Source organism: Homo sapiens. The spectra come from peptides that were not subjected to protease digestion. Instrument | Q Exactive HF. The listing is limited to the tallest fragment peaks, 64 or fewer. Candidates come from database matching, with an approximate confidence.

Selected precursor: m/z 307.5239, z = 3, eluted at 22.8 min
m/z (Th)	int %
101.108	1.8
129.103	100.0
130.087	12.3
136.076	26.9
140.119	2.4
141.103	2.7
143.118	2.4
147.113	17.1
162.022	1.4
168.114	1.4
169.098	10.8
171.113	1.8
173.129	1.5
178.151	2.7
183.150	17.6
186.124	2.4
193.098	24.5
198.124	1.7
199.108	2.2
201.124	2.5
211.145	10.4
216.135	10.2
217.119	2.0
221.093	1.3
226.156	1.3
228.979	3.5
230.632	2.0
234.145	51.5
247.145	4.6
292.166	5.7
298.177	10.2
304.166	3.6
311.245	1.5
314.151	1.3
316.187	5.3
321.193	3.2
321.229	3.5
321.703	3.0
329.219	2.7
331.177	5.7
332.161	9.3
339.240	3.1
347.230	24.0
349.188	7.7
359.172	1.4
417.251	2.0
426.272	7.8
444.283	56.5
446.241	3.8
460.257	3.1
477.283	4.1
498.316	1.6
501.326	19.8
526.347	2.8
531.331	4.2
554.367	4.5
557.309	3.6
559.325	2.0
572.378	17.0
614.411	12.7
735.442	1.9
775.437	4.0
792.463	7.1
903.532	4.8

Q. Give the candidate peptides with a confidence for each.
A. KGYKPLSK
Match probability: 0.99

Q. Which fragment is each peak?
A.
101.11 a1
129.10 y1-H2O
130.09 y1-NH3
136.08 Y immonium
147.11 y1
168.11 b2-H2O
169.10 b2-NH3
173.13 int. LS-CO
183.15 int. PL-CO
186.12 b2
193.10 int. GY-CO
201.12 int. LS
211.15 int. PL
216.14 y2-H2O
217.12 y2-NH3
221.09 int. GY
226.16 int. KP
230.63 b4-NH3(2+)
234.15 y2
292.17 int. YK
298.18 int. PLS
321.19 a3
329.22 y3-H2O
331.18 b3-H2O
332.16 b3-NH3
339.24 int. KPL
347.23 y3
349.19 b3
426.27 y4-H2O
444.28 y4
446.24 int. GYKP
460.26 b4-NH3
477.28 b4
554.37 y5-H2O
557.31 b5-NH3
572.38 y5
735.44 y6
775.44 y7-NH3
792.46 y7

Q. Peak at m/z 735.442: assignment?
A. Ion: y6. m/z: 735.442. Corresponds to the last 6 residues (YKPLSK), charge 1+.

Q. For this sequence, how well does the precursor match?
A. The calculated m/z is 307.5236, so the error is +0.8 ppm.